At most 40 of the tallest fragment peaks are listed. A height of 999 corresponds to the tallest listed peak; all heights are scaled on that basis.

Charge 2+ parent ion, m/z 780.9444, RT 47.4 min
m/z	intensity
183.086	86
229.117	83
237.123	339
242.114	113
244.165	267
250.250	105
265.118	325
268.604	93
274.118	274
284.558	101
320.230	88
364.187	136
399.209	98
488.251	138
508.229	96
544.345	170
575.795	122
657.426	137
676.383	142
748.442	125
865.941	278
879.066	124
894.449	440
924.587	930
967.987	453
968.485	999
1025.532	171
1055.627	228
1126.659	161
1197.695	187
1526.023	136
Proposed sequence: TYVAAMPGLIVQGLK
Reliability: almost certain
Molecular formula: C72H121N17O19S; Share of listed intensity explained: 39%; Backbone bonds with an ion: 7 of 14; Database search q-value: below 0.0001; Measured neutral mass: 1559.874 Da; Order not fixed by the main ion series: T1-Y2, P7-L9, V11-K15
Fragment assignments: 237.123 (a2); 265.118 (b2); 364.187 (b3); 488.251 (b5-H2O); 544.345 (y5); 657.426 (y6); 924.587 (y9); 1055.627 (y10); 1126.659 (y11); 1197.695 (y12)

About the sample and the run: Source species: Thermochaetoides thermophila. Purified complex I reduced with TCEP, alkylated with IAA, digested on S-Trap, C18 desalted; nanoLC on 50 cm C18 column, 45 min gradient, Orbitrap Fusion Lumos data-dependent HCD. Experimental condition: material: purified mitochondrial complex I. Proteolysis was carried out with trypsin. Peptides were fragmented with HCD and the spectra were recorded on Orbitrap Fusion Lumos.